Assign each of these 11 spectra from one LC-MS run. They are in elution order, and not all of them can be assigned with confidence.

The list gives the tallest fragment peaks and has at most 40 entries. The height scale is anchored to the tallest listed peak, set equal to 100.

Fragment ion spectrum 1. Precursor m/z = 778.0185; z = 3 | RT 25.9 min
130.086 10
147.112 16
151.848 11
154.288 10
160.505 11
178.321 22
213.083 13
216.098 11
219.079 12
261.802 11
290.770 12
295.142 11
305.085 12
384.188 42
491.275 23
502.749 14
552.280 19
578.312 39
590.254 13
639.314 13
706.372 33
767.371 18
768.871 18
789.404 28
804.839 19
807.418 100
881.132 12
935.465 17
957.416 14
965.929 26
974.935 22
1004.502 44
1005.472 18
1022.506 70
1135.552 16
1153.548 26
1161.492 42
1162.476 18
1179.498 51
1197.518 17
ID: APNTPASGANGD[-18.0106]GSMSQTQSGSTVK
Est. probability: 45%
Also possible: APNTPASGANGDGS[-18.0106]MSQTQSGSTVK 35%; other 20%
The peaks do not settle the modification site.
Annotated peaks (best match):
130.086 10 y1-17
147.112 16 y1
151.848 11 n/a
154.288 10 n/a
160.505 11 n/a
178.321 22 n/a
213.083 13 n/a
216.098 11 internal-NT
219.079 12 internal-SM
261.802 11 n/a
290.770 12 n/a
295.142 11 n/a
305.085 12 n/a
384.188 42 b4
491.275 23 y5
502.749 14 y10-18^2
552.280 19 b6
578.312 39 y6
590.254 13 n/a
639.314 13 b7
706.372 33 y7
767.371 18 b9
768.871 18 n/a
789.404 28 y8-18
804.839 19 n/a
807.418 100 y8
881.132 12 n/a
935.465 17 y9
957.416 14 n/a
965.929 26 y21-18^2
974.935 22 y21^2
1004.502 44 y10-18
1005.472 18 y10-17
1022.506 70 y10
1135.552 16 y11-18
1153.548 26 y11
1161.492 42 b14-18
1162.476 18 b14-17
1179.498 51 b14
1197.518 17 n/a

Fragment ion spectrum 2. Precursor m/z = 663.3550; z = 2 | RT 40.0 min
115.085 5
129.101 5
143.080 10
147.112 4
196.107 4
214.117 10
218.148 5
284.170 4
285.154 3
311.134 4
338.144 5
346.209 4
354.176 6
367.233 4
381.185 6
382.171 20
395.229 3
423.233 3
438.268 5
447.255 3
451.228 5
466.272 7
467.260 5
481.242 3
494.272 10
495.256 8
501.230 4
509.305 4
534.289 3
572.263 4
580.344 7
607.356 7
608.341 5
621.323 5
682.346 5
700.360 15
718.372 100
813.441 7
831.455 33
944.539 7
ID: AAAAN[-17.0265]IIPSSTGAAK
Est. probability: 90%
Also possible: nothing close
Mass error: -2.4 ppm
Cleavages seen: 12 of 14
Residues the ladder does not order: G12-A13
Annotated peaks:
115.085 5 a2
129.101 5 y1-18
143.080 10 b2
147.112 4 y1
196.107 4 b3-18
214.117 10 b3
218.148 5 y2
284.170 4 n/a
285.154 3 b4
311.134 4 internal-AAAN[-17.0265]
338.144 5 n/a
346.209 4 y4
354.176 6 a5
367.233 4 n/a
381.185 6 n/a
382.171 20 b5
395.229 3 internal-AN[-17.0265]II
423.233 3 n/a
438.268 5 n/a
447.255 3 y5
451.228 5 n/a
466.272 7 n/a
467.260 5 a6
481.242 3 n/a
494.272 10 n/a
495.256 8 b6
501.230 4 internal-PSSTGA
509.305 4 n/a
534.289 3 y6
572.263 4 n/a
580.344 7 a7
607.356 7 n/a
608.341 5 b7
621.323 5 y7
682.346 5 n/a
700.360 15 y8-18
718.372 100 y8
813.441 7 y9-18
831.455 33 y9
944.539 7 y10

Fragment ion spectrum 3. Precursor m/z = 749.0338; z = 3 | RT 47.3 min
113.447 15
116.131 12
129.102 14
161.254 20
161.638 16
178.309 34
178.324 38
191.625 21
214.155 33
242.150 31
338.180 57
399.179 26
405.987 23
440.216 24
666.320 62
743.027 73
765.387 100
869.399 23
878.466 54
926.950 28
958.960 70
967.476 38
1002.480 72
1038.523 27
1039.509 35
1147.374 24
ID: QLSPPKPDM[+15.9949]DNQIVVNDYR
Est. probability: 80%
Also possible: other 20%
Annotated peaks:
113.447 15 n/a
116.131 12 n/a
129.102 14 n/a
161.254 20 n/a
161.638 16 n/a
178.309 34 n/a
178.324 38 n/a
191.625 21 n/a
214.155 33 a2
242.150 31 b2
338.180 57 y2
399.179 26 n/a
405.987 23 n/a
440.216 24 n/a
666.320 62 y5
743.027 73 prec-18^3
765.387 100 y6
869.399 23 n/a
878.466 54 y7
926.950 28 n/a
958.960 70 y16^2
967.476 38 n/a
1002.480 72 y17^2
1038.523 27 n/a
1039.509 35 n/a
1147.374 24 n/a

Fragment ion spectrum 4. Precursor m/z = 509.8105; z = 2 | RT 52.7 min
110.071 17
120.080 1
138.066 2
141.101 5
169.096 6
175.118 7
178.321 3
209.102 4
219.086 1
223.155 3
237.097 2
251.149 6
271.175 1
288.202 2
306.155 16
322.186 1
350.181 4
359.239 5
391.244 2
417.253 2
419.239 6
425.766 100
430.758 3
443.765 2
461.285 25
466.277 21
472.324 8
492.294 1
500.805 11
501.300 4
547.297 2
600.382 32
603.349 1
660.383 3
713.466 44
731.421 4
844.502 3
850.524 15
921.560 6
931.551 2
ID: PAHLQLALR
Est. probability: 99%
Also possible: nothing close
Mass error: -1.9 ppm
Cleavages seen: 8 of 8
Peptide ends: one end was not made by the enzyme
Residues the ladder does not order: none
Annotated peaks:
110.071 17 imm(H)
120.080 1 n/a
138.066 2 n/a
141.101 5 a2
169.096 6 b2
175.118 7 y1
178.321 3 n/a
209.102 4 internal-AH
219.086 1 n/a
223.155 3 internal-HL-28
237.097 2 n/a
251.149 6 internal-HL
271.175 1 y2-17
288.202 2 y2
306.155 16 b3
322.186 1 internal-AHL
350.181 4 n/a
359.239 5 y3
391.244 2 a4
417.253 2 y7-17^2
419.239 6 b4
425.766 100 y7^2
430.758 3 n/a
443.765 2 n/a
461.285 25 y8^2
466.277 21 n/a
472.324 8 y4
492.294 1 internal-HLQL
500.805 11 prec-18^2
501.300 4 prec-17^2
547.297 2 b5
600.382 32 y5
603.349 1 n/a
660.383 3 b6
713.466 44 y6
731.421 4 b7
844.502 3 b8
850.524 15 y7
921.560 6 y8
931.551 2 n/a

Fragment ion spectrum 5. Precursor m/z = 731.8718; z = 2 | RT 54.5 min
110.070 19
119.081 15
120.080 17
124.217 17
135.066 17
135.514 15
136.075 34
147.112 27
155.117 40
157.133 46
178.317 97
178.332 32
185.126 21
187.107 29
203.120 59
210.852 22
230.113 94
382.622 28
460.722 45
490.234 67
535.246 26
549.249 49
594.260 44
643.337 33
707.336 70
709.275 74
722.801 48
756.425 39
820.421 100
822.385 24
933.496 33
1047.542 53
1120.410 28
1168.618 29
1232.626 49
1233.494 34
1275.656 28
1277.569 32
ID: VMGQNLILNM[+15.9949]ADK
Est. probability: 99%
Also possible: nothing close
Mass error: -2.0 ppm
Cleavages seen: 7 of 12
Peptide ends: one end was not made by the enzyme
Residues the ladder does not order: V1-M2, G3-Q4, N9-D12
Annotated peaks:
110.070 19 n/a
119.081 15 n/a
120.080 17 n/a
124.217 17 n/a
135.066 17 n/a
135.514 15 n/a
136.075 34 n/a
147.112 27 y1
155.117 40 n/a
157.133 46 n/a
178.317 97 n/a
178.332 32 n/a
185.126 21 n/a
187.107 29 n/a
203.120 59 a2
210.852 22 n/a
230.113 94 n/a
382.622 28 n/a
460.722 45 n/a
490.234 67 n/a
535.246 26 n/a
549.249 49 n/a
594.260 44 y5
643.337 33 y6-64
707.336 70 y6
709.275 74 n/a
722.801 48 n/a
756.425 39 y7-64
820.421 100 y7
822.385 24 n/a
933.496 33 y8
1047.542 53 y9
1120.410 28 n/a
1168.618 29 n/a
1232.626 49 y11
1233.494 34 n/a
1275.656 28 n/a
1277.569 32 n/a

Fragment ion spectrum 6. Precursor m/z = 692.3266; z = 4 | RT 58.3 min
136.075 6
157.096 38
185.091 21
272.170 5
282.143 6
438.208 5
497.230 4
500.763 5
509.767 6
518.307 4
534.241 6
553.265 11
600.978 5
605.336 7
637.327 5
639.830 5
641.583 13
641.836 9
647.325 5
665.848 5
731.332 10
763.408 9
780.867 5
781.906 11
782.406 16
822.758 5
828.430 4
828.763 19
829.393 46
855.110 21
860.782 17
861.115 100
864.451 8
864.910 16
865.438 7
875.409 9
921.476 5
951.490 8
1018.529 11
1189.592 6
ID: NHPGQIGNGYAPVLDC[+125.0477]HTAHIAC[+125.0477]K
Est. probability: 90%
Also possible: nothing close
Mass error: -1.1 ppm
Cleavages seen: 7 of 23
Peptide ends: one end was not made by the enzyme
Residues the ladder does not order: N1-Q5, G7-G9, L14-K24
Annotated peaks:
136.075 6 imm(Y)
157.096 38 n/a
185.091 21 n/a
272.170 5 n/a
282.143 6 n/a
438.208 5 b9^2
497.230 4 n/a
500.763 5 n/a
509.767 6 n/a
518.307 4 n/a
534.241 6 b5
553.265 11 y13^3
600.978 5 n/a
605.336 7 n/a
637.327 5 n/a
639.830 5 n/a
641.583 13 n/a
641.836 9 n/a
647.325 5 b6
665.848 5 n/a
731.332 10 y11^2
763.408 9 n/a
780.867 5 y12^2
781.906 11 n/a
782.406 16 n/a
822.758 5 n/a
828.430 4 n/a
828.763 19 n/a
829.393 46 y13^2
855.110 21 n/a
860.782 17 n/a
861.115 100 n/a
864.451 8 n/a
864.910 16 y14^2
865.438 7 n/a
875.409 9 b9
921.476 5 n/a
951.490 8 n/a
1018.529 11 n/a
1189.592 6 n/a

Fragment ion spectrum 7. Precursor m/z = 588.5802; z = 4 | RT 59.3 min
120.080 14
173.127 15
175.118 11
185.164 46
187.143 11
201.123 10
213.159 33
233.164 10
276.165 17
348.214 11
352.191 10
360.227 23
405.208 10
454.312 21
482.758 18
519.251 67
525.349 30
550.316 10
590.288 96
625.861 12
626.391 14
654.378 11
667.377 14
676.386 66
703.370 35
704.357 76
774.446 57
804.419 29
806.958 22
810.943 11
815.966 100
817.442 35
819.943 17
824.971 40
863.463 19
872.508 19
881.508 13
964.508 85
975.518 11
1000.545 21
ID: RVVVATSSSLLHTPVTLANETR
Est. probability: 99%
Also possible: nothing close
Mass error: -2.2 ppm
Cleavages seen: 13 of 21
Peptide ends: one end was not made by the enzyme
Residues the ladder does not order: R1-V4, S8-H12, P14-V15
Annotated peaks:
120.080 14 b2-17^2
173.127 15 internal-SL-28
175.118 11 y1
185.164 46 n/a
187.143 11 n/a
201.123 10 internal-SL
213.159 33 n/a
233.164 10 n/a
276.165 17 y2
348.214 11 b7-18^2
352.191 10 y6^2
360.227 23 n/a
405.208 10 y3
454.312 21 b4
482.758 18 n/a
519.251 67 y4
525.349 30 b5
550.316 10 b16^3
590.288 96 y5
625.861 12 b12^2
626.391 14 b6
654.378 11 n/a
667.377 14 b13-18^2
676.386 66 b13^2
703.370 35 y6
704.357 76 n/a
774.446 57 b15^2
804.419 29 y7
806.958 22 n/a
810.943 11 y15-18^2
815.966 100 b16-18^2
817.442 35 n/a
819.943 17 y15^2
824.971 40 b16^2
863.463 19 y16^2
872.508 19 b17-18^2
881.508 13 b17^2
964.508 85 n/a
975.518 11 n/a
1000.545 21 y9

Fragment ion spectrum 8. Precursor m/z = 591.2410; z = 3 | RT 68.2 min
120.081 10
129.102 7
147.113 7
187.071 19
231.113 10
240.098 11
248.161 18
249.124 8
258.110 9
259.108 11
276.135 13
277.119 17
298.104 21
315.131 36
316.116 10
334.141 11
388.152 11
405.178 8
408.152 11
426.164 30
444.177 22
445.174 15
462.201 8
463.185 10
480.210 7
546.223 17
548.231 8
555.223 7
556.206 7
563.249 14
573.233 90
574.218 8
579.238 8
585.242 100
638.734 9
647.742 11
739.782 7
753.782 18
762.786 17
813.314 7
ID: EGEQFANAFFDTETK with a calcium ion in place of two protons (+37.947 Da) (unlocalised)
Est. probability: 40%
Also possible: other 60%
Annotated peaks:
120.081 10 imm(F)
129.102 7 y1-18
147.113 7 y1
187.071 19 b2
231.113 10 y4-17^2
240.098 11 internal-EQ-18
248.161 18 y2
249.124 8 n/a
258.110 9 internal-EQ
259.108 11 n/a
276.135 13 internal-QF
277.119 17 n/a
298.104 21 b3-18
315.131 36 internal-GEQ
316.116 10 b3
334.141 11 n/a
388.152 11 n/a
405.178 8 internal-EQF
408.152 11 n/a
426.164 30 b4-18
444.177 22 b4
445.174 15 n/a
462.201 8 internal-GEQF
463.185 10 y7^2
480.210 7 n/a
546.223 17 n/a
548.231 8 y14^3
555.223 7 n/a
556.206 7 n/a
563.249 14 n/a
573.233 90 b5-18
574.218 8 b5-17
579.238 8 n/a
585.242 100 prec-18^3
638.734 9 n/a
647.742 11 n/a
739.782 7 n/a
753.782 18 n/a
762.786 17 n/a
813.314 7 y14-17^2

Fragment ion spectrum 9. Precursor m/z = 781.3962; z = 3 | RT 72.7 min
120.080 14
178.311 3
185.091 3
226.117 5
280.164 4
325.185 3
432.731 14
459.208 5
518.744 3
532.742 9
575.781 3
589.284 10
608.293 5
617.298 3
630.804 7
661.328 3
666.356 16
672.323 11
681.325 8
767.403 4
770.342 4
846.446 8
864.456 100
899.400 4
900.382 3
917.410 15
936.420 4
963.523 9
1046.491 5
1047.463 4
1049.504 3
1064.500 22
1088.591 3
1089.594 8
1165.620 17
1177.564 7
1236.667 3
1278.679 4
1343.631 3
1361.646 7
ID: AGPGTNGSQFFITTVPTPHLDGK
Est. probability: 90%
Also possible: nothing close
Mass error: -1.5 ppm
Cleavages seen: 8 of 22
Peptide ends: one end was not made by the enzyme
Residues the ladder does not order: A1-P3, G4-Q9, F11-I12, P18-K23
Annotated peaks:
120.080 14 imm(F)
178.311 3 n/a
185.091 3 n/a
226.117 5 b3
280.164 4 n/a
325.185 3 n/a
432.731 14 y8^2
459.208 5 n/a
518.744 3 n/a
532.742 9 n/a
575.781 3 n/a
589.284 10 n/a
608.293 5 n/a
617.298 3 n/a
630.804 7 n/a
661.328 3 internal-PTPHLD
666.356 16 y6
672.323 11 n/a
681.325 8 n/a
767.403 4 y7
770.342 4 b9
846.446 8 y8-18
864.456 100 y8
899.400 4 b10-18
900.382 3 b10-17
917.410 15 b10
936.420 4 n/a
963.523 9 y9
1046.491 5 n/a
1047.463 4 n/a
1049.504 3 n/a
1064.500 22 n/a
1088.591 3 n/a
1089.594 8 n/a
1165.620 17 y11
1177.564 7 b12
1236.667 3 n/a
1278.679 4 n/a
1343.631 3 n/a
1361.646 7 b14-18

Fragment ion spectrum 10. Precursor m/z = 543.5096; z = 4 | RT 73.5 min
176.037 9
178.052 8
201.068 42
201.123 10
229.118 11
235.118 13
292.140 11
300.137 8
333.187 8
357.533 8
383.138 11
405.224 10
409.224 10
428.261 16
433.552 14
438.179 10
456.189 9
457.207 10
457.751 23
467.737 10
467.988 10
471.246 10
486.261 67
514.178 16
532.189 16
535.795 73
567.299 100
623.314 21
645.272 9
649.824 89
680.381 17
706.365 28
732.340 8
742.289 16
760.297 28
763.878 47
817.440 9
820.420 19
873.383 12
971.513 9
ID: C[+125.0477]GPM[+15.9949]IDLC[+125.0477]VGPHIPHTGR picked at isotope +2
Est. probability: 98%
Also possible: nothing close
Cleavages seen: 12 of 17
Residues the ladder does not order: C1-P3, P14-H15, T16-R18
Annotated peaks:
176.037 9 n/a
178.052 8 n/a
201.068 42 a1
201.123 10 internal-ID-28
229.118 11 internal-ID
235.118 13 internal-PH
292.140 11 internal-GPH
300.137 8 n/a
333.187 8 y3
357.533 8 y10^3
383.138 11 b3
405.224 10 internal-GPHI
409.224 10 y7^2
428.261 16 n/a
433.552 14 y11^3
438.179 10 n/a
456.189 9 n/a
457.207 10 n/a
457.751 23 y8^2
467.737 10 n/a
467.988 10 n/a
471.246 10 y12^3
486.261 67 y9^2
514.178 16 n/a
532.189 16 n/a
535.795 73 y10^2
567.299 100 y5
623.314 21 n/a
645.272 9 n/a
649.824 89 y11^2
680.381 17 y6
706.365 28 y12^2
732.340 8 n/a
742.289 16 n/a
760.297 28 n/a
763.878 47 y13^2
817.440 9 y7
820.420 19 y14^2
873.383 12 n/a
971.513 9 y9

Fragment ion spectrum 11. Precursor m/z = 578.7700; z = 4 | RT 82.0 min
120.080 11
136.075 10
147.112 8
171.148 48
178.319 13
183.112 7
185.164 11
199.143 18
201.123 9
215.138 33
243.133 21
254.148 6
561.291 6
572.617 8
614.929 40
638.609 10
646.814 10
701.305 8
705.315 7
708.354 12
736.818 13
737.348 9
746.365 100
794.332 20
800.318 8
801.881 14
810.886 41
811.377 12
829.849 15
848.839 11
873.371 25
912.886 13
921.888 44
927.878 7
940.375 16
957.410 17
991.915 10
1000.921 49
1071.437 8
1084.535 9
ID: VVISAPSADAPMYVC[+125.0477]GVNLDK + a calcium ion in place of two protons (+37.947 Da) (site open)
Est. probability: 90%
Also possible: nothing close
Annotated peaks:
120.080 11 n/a
136.075 10 imm(Y)
147.112 8 y1
171.148 48 a2
178.319 13 n/a
183.112 7 internal-IS-18
185.164 11 n/a
199.143 18 b2
201.123 9 internal-IS
215.138 33 n/a
243.133 21 n/a
254.148 6 n/a
561.291 6 n/a
572.617 8 n/a
614.929 40 n/a
638.609 10 n/a
646.814 10 n/a
701.305 8 y11^2
705.315 7 n/a
708.354 12 n/a
736.818 13 y12^2
737.348 9 n/a
746.365 100 n/a
794.332 20 y13^2
800.318 8 n/a
801.881 14 n/a
810.886 41 n/a
811.377 12 n/a
829.849 15 y14^2
848.839 11 n/a
873.371 25 y15^2
912.886 13 y16-18^2
921.888 44 y16^2
927.878 7 n/a
940.375 16 n/a
957.410 17 y17^2
991.915 10 y18-18^2
1000.921 49 y18^2
1071.437 8 n/a
1084.535 9 n/a

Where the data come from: The study's record names Yarrowia lipolytica and Rhodotorula toruloides. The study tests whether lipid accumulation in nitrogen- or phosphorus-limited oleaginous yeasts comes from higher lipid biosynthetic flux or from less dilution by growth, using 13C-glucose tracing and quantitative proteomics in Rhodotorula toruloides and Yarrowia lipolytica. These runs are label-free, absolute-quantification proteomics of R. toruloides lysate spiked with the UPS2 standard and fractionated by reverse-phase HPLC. Peptides were generated by digestion with trypsin. Fragmentation was carried out by HCD.